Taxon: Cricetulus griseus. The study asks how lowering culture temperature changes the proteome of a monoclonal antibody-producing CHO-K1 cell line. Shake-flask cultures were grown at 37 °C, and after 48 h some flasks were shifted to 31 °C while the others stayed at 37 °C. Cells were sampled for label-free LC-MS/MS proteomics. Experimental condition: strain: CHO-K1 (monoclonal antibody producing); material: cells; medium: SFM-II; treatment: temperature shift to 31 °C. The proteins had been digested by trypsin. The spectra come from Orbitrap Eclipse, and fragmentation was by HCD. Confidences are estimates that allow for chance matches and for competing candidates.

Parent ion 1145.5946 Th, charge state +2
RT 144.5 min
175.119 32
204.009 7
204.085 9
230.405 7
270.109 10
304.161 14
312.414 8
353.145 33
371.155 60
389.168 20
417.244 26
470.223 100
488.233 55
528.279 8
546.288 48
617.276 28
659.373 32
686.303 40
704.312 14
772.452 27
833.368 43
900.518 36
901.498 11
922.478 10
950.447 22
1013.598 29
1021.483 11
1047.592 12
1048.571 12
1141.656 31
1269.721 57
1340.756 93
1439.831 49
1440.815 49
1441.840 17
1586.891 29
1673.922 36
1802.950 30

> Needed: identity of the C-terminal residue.
Residue: arginine (R).

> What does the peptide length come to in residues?
20 residues long.

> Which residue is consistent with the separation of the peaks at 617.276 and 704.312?
Here the gap is 87.036, a match for serine (S) with its residue mass of 87.032.

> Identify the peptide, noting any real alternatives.
[Acetyl]-ASSTVESFVAQQLQLLELER - firm

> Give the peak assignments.
y1	175.12
b3-H2O	270.11
y2	304.16
b4-H2O	371.16
b4	389.17
y3	417.24
b5-H2O	470.22
b5	488.23
y4-H2O	528.28
y4	546.29
b6	617.28
y5	659.37
b7-H2O	686.30
b7	704.31
y6	772.45
b8-H2O	833.37
y7	900.52
b9	950.45
y8	1013.60
b10	1021.48
y9	1141.66
y10	1269.72
y11	1340.76
y12	1439.83
y13	1586.89
y14	1673.92
y15	1802.95

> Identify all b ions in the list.
b4, b5, b6, b7, b9 and b10.